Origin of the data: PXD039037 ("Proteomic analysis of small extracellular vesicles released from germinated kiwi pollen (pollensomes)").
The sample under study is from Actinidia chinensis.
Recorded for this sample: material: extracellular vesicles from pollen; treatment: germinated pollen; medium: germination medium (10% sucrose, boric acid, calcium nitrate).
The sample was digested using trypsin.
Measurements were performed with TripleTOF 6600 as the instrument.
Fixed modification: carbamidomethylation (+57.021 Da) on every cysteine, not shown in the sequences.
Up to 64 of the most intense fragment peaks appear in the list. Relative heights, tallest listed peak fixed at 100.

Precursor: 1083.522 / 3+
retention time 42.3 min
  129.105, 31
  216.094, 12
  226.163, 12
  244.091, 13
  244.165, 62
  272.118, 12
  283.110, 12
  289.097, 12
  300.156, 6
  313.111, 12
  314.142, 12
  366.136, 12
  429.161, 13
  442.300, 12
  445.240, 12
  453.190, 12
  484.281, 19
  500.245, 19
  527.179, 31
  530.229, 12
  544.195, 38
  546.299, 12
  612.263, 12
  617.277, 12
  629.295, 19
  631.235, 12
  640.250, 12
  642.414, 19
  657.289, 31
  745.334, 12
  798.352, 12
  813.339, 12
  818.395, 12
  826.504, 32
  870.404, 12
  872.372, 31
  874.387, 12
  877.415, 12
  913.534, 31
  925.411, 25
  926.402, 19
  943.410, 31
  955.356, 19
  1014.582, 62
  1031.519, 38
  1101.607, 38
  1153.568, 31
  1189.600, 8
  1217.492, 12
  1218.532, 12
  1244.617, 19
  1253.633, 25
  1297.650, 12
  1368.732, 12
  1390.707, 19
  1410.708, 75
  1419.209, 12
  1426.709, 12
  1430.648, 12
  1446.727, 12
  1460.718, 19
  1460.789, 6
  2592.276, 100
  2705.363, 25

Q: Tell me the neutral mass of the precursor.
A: Mass (neutral) 3247.544 Da, computed as (m/z − 1.00728) × 3.

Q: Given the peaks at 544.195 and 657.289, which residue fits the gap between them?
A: The spacing comes out at 113.094. That corresponds to leucine or isoleucine (L/I), residue mass 113.084.

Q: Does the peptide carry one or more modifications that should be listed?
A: Negative.

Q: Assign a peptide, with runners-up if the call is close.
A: DGANADISQALMSAWKEACQSTSPSTVVVPK
Confidence: high, 99%

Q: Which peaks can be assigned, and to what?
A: {"216.094": "a3", "244.091": "b3", "244.165": "y2", "289.097": "CQ internal", "300.156": "ADI internal", "442.300": "y4", "527.179": "b6-NH3", "544.195": "b6", "640.250": "b7-NH3", "642.414": "y6", "657.289": "b7", "826.504": "y8", "872.372": "b9", "913.534": "y9", "925.411": "b10-H2O", "926.402": "b10-NH3", "943.410": "b10", "1014.582": "y10", "1031.519": "y19^2", "1101.607": "y11", "1153.568": "y21^2", "1244.617": "y23-NH3^2", "1410.708": "y26^2", "1460.718": "y14", "2592.276": "y24", "2705.363": "y25"}